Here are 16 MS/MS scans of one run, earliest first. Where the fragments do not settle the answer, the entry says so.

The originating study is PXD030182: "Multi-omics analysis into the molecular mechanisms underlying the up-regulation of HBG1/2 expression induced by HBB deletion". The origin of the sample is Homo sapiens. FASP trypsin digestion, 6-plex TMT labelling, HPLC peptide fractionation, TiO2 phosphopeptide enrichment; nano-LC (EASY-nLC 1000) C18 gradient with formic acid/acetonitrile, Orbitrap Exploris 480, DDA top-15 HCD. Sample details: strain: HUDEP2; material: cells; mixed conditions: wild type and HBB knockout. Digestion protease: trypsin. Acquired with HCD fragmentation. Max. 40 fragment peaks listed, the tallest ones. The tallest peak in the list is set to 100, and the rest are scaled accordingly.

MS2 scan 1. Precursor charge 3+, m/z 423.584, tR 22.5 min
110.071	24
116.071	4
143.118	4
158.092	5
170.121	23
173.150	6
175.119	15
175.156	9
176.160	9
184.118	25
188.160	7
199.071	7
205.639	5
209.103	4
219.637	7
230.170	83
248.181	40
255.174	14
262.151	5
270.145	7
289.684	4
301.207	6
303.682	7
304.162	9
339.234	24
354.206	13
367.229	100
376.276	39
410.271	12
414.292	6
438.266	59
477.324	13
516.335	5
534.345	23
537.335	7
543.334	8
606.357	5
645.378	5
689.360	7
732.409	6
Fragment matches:
y1 376.276
y2 477.324
y3 534.345
y5 732.409
b1 367.229
b1²⁺ 184.118
b2 438.266
b2²⁺ 219.637
b3 537.335
b4 606.357
b4²⁺ 303.682
y3-H2O 516.335
y4-H2O 645.378
a1 339.234
a2 410.271
S[Dehydrated]E internal 199.071
imm H 110.071
intact tag 230.170
Candidate: [TMT6plex]-HAVS[Dehydrated]EGTK[TMT6plex] [80%]; [TMT6plex]-HAVSE[Dehydrated]GTK[TMT6plex] [10%]
The site of the modification is ambiguous.

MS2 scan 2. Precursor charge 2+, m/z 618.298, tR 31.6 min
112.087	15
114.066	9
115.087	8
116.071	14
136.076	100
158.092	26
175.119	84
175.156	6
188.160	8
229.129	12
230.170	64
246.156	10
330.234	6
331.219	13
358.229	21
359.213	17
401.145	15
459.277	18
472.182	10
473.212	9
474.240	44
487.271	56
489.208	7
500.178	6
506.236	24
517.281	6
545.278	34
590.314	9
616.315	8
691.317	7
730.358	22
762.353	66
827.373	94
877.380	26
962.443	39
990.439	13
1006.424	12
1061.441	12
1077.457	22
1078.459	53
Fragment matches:
y1 175.119
y2 246.156
y4 506.236
y6 691.317
y7 762.353
y8 877.380
b1 359.213
b2 474.240
b3 545.278
b4 616.315
b5 730.358
b6 827.373
b7 990.439
y1-NH3 158.092
y2-NH3 229.129
y4-NH3 489.208
a1 331.219
a3 517.281
a7 962.443
imm R-NH3 112.087
imm Y 136.076
intact tag 230.170
Candidate: [TMT6plex]-EDAANN[Ammonia-loss]YAR [75%]

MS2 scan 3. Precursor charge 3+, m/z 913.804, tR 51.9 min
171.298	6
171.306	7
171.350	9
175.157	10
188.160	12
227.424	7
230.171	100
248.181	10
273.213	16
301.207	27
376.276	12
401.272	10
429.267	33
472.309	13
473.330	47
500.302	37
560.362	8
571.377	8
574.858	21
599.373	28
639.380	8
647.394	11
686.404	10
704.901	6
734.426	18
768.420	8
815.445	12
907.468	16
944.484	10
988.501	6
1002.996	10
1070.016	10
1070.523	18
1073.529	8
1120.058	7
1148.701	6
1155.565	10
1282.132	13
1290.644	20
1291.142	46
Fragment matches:
y1 376.276
y2 473.330
y3 560.362
y4 647.394
y5 734.426
y7 1148.701
y7²⁺ 574.858
y8²⁺ 639.380
y10²⁺ 768.420
y15²⁺ 1070.016
b1 301.207
b2 429.267
b3 500.302
b4 599.373
b5 686.404
b6 815.445
b7 944.484
b8 1073.529
a1 273.213
a2 401.272
a3 472.309
a4 571.377
parent-NH3³⁺ 907.468
intact tag 230.171
y15²⁺ M+1 1070.523
Candidate: [TMT6plex]-AQAVSEEEEEEEGK[TMT6plex]SSSPK[TMT6plex] at M+2 [99%]

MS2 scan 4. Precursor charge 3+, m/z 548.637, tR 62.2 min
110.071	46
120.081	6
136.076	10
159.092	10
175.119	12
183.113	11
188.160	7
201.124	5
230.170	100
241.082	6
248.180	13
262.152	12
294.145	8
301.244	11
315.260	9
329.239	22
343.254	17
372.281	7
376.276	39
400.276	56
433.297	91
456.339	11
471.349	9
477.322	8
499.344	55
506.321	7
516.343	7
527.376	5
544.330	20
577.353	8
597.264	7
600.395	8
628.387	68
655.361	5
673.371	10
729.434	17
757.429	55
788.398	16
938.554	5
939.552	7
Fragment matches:
y1 376.276
y2 433.297
y3 544.330
y4 673.371
y5 788.398
b1 329.239
b2 400.276
b3 499.344
b4 628.387
b5 757.429
y4-H2O 655.361
a1 301.244
a2 372.281
a3 471.349
a4 600.395
a5 729.434
EE[Dehydrated] internal 241.082
intact tag 230.170
Candidate: [TMT6plex]-VAVEEVDEE[Dehydrated]GK[TMT6plex] [70%]; [TMT6plex]-VAVEEVDE[Dehydrated]EGK[TMT6plex] [15%]
The site of the modification is ambiguous.

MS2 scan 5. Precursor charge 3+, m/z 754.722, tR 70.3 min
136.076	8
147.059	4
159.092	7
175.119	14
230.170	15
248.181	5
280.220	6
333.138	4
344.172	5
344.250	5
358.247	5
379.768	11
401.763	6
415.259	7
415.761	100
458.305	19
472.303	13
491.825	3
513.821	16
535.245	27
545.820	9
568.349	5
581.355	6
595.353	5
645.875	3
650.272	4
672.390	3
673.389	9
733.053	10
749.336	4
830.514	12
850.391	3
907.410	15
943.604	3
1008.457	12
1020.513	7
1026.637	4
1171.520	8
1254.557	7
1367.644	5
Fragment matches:
y1 175.119
y3 535.245
y4 650.272
y5 749.336
y6 850.391
y7 907.410
y8 1008.457
y9 1171.520
b3²⁺ 358.247
b4 830.514
b4²⁺ 415.761
b5 943.604
b5²⁺ 472.303
b6²⁺ 545.820
y2-NH3 344.172
y10-CH4SO 1254.557
y11-CH4SO 1367.644
b6-CH4SO 1026.637
parent-CH4SO³⁺ 733.053
imm Y 136.076
imm W 159.092
intact tag 230.170
Candidate: [+229.1629]-K[+229.1629]GADIM[+15.9949]YTGTVDC[+71.0371]WR at M+1 [90%]

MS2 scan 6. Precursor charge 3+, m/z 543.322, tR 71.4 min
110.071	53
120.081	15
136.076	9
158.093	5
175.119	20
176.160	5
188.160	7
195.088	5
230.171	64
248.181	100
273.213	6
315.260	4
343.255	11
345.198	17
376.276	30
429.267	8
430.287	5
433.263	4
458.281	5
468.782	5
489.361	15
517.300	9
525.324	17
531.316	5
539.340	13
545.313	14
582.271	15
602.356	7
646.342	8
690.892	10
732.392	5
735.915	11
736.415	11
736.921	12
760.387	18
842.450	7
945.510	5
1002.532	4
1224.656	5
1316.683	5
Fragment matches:
y1 376.276
y2 489.361
b1 343.255
b2 517.300
b3 646.342
b4 760.387
a1 315.260
a4 732.392
imm H 110.071
intact tag 230.171
Candidate: [+229.1629]-LC[+71.0371]ENIAGHLK[+229.1629] at M+1 [75%]

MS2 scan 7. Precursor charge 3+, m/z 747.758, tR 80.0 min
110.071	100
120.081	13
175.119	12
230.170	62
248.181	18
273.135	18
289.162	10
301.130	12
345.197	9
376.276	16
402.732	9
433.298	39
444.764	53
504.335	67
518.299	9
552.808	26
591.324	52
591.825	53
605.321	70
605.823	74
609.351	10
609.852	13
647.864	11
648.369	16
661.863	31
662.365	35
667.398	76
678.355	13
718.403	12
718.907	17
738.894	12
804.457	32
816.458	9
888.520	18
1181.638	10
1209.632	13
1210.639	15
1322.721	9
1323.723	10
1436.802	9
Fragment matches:
y1 376.276
y2 433.298
y3 504.335
y4 667.398
y5 804.457
y5²⁺ 402.732
b1 345.197
b4 888.520
b4²⁺ 444.764
b5²⁺ 518.299
b6 1209.632
b6²⁺ 605.321
b7 1322.721
b7²⁺ 661.863
b8²⁺ 718.403
a6 1181.638
HY-CO internal 273.135
HY internal 301.130
imm H 110.071
imm F 120.081
intact tag 230.170
b6²⁺ M+1 605.823
b7²⁺ M+1 662.365
b8²⁺ M+1 718.907
b6 M+1 1210.639
b7 M+1 1323.723
Candidate: [+229.1629]-DK[+229.1629]ADFC[+71.0371]IIHYAGK[+229.1629] at M+2 [90%]

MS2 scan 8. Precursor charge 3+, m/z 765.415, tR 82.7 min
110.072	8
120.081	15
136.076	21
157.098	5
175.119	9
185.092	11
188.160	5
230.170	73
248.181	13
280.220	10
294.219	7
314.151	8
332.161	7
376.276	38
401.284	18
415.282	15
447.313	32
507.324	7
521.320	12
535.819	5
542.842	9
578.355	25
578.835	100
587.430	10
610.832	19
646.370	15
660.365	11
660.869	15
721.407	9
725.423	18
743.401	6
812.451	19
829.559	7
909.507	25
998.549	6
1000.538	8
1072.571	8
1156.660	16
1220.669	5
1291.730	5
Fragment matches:
y1 376.276
y2 447.313
y3 578.355
y4 725.423
y5 812.451
y6 909.507
y7 1072.571
b1 587.430
b1²⁺ 294.219
b3 829.559
b3²⁺ 415.282
b6 1220.669
b6²⁺ 610.832
b6-CH4SO 1156.660
PS-CO internal 157.098
PS internal 185.092
PSF-H2O internal 314.151
PSF internal 332.161
imm F 120.081
imm Y 136.076
intact tag 230.170
Candidate: [TMT6plex]-K[TMT6plex]LEM[Oxidation]EDYPSFMAK[TMT6plex] at M+2 [99%]

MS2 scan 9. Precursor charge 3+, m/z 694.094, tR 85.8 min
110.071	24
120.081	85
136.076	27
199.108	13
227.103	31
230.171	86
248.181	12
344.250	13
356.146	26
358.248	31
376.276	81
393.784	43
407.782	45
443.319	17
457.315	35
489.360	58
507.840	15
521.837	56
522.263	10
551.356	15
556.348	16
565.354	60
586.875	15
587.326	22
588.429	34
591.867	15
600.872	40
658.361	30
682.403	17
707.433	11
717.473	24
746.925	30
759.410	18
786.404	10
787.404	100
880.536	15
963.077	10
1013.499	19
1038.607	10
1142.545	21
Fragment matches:
y1 376.276
y2 489.360
y3 588.429
y4 717.473
y5 880.536
y7 1038.607
b2²⁺ 358.248
b3²⁺ 407.782
b4²⁺ 457.315
b5²⁺ 521.837
b6²⁺ 565.354
b7²⁺ 600.872
b8²⁺ 682.403
b9²⁺ 746.925
b6-H2O²⁺ 556.348
b7-H2O²⁺ 591.867
imm Y 136.076
intact tag 230.171
Candidate: [TMT6plex]-K[TMT6plex]QVVESAYEVIK[TMT6plex] [99%]

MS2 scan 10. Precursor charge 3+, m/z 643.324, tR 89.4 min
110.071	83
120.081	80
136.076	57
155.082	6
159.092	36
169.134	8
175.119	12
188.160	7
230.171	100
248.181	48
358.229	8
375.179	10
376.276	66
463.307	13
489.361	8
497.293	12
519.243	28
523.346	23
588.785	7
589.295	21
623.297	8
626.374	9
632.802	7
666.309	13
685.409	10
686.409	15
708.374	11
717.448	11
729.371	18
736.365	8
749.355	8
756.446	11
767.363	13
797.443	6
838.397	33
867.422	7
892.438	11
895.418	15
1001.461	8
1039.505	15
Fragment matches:
y1 376.276
y2 523.346
y3 686.409
b2 519.243
b3 666.309
b4 767.363
b5 895.418
y4-NH3 797.443
b4-H2O 749.355
a5 867.422
imm F 120.081
imm Y 136.076
intact tag 230.171
Candidate: [+229.1629]-C[+71.0371]DFTQMSQYFK[+229.1629] at M+1 [90%]

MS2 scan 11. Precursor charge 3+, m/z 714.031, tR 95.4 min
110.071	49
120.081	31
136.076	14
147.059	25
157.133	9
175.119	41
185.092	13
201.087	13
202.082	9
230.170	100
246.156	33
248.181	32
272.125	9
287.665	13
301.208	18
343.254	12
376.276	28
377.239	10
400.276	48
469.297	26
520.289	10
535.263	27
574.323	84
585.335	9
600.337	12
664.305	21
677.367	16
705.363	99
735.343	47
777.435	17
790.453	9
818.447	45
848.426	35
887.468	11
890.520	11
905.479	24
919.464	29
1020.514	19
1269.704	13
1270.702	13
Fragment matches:
y1 175.119
y2 246.156
y4 535.263
y5 664.305
y6 735.343
y7 848.426
y8 919.464
y9 1020.514
b1 301.208
b2 400.276
b3 574.323
b4 705.363
b5 818.447
b6 905.479
b6-H2O 887.468
a4 677.367
a5 790.453
AE internal 201.087
SN internal 202.082
AEA internal 272.125
intact tag 230.170
Candidate: [+229.1629]-AVC[+71.0371]MLSNTTAIAEAW[+31.9898]AR [40%]

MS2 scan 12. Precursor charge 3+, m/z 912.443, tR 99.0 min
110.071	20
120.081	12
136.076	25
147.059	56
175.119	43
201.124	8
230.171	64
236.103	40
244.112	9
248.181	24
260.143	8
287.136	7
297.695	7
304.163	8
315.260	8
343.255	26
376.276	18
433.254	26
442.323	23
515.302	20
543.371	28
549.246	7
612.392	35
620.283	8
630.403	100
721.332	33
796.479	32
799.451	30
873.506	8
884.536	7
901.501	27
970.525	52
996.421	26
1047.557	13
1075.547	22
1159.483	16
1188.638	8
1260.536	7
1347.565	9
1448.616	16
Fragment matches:
y1 175.119
y2 304.163
y4 549.246
y5 620.283
y6 721.332
y8 996.421
y9 1159.483
y10 1260.536
y11 1347.565
y12 1448.616
b1 343.255
b2 442.323
b3 543.371
b4 630.403
b6 901.501
b7 1075.547
b8 1188.638
y2-NH3 287.136
b4-H2O 612.392
a1 315.260
a6 873.506
a7 1047.557
VT internal 201.124
imm Y 136.076
intact tag 230.171
Candidate: [+229.1629]-LVTSPC[+71.0371]C[+71.0371]IVTSTYGW[+31.9898]TANMER [40%]

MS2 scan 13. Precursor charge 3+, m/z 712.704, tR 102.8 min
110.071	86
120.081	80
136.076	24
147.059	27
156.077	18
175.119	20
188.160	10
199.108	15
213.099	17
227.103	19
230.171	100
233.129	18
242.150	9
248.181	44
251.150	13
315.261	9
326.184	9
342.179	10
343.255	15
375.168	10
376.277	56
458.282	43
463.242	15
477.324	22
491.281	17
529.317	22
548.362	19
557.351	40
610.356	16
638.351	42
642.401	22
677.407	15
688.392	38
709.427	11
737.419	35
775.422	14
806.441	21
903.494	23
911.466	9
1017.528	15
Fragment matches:
y1 376.277
y2 477.324
y3 548.362
y4 677.407
y5 806.441
y6 903.494
b3 491.281
b4 638.351
b5 737.419
b6 911.466
a4 610.356
a5 709.427
imm F 120.081
intact tag 230.171
Candidate: [+229.1629]-GFGFVC[+71.0371]FSSPEEATK[+229.1629] at M+1 [90%]

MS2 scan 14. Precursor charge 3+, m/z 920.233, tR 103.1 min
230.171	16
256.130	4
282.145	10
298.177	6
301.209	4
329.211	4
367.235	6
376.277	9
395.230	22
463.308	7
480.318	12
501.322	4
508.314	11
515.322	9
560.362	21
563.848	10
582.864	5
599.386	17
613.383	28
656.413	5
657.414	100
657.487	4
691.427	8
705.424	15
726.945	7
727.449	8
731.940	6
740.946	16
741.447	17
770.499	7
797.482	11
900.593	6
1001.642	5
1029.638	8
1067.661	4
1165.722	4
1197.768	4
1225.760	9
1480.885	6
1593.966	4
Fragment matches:
y1 376.277
y2 463.308
y3 560.362
y4 657.414
y4²⁺ 329.211
y5 770.499
y8 1067.661
y9²⁺ 582.864
b1 301.209
b4 900.593
b5 1029.638
b5²⁺ 515.322
b6²⁺ 563.848
b7 1225.760
b7²⁺ 613.383
b9²⁺ 705.424
b10 1480.885
b10²⁺ 740.946
b11 1593.966
b11²⁺ 797.482
b10-H2O²⁺ 731.940
a5 1001.642
a7 1197.768
PSA internal 256.130
PPS internal 282.145
PSL internal 298.177
LPPS internal 395.230
PPSLI internal 508.314
intact tag 230.171
b10²⁺ M+1 741.447
Candidate: [TMT6plex]-ALEK[TMT6plex]EPVPSALPPSLIPPSK[TMT6plex] at M+1 [99%]

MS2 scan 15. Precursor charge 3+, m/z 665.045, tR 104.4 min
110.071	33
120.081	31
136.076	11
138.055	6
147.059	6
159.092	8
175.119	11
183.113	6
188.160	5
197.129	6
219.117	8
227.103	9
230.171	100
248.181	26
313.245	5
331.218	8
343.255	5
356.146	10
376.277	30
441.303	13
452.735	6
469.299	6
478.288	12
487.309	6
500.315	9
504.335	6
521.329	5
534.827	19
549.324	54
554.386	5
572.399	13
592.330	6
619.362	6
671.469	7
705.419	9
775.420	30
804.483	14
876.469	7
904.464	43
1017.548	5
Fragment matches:
y1 376.277
y3 572.399
y4 671.469
b1 331.218
b2 478.288
b3 549.324
b5 775.420
b6 904.464
b7 1017.548
y2-H2O 441.303
y3-H2O 554.386
a3 521.329
a6 876.469
LT[Dehydrated] internal 197.129
PE internal 227.103
PEE internal 356.146
imm F 120.081
intact tag 230.171
Candidate: [TMT6plex]-TFAPEEISAM[Oxidation]VLT[Dehydrated]K[TMT6plex] [90%]

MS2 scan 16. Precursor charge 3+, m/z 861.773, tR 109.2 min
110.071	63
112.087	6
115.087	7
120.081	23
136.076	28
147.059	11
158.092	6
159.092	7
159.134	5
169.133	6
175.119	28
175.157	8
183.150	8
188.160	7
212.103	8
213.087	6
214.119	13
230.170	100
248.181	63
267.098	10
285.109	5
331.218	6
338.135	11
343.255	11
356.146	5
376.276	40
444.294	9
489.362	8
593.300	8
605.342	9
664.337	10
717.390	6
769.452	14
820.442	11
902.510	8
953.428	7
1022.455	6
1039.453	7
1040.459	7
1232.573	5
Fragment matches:
y1 175.119
y4 444.294
y7 717.390
b1 331.218
b3 593.300
b4 664.337
b8 1039.453
y1-NH3 158.092
imm R-NH3 112.087
intact tag 230.170
b8 M+1 1040.459
Candidate: [+229.1629]-TMMAC[+71.0371]GGSIQTSVNALSADVLGR at M+1 [90%]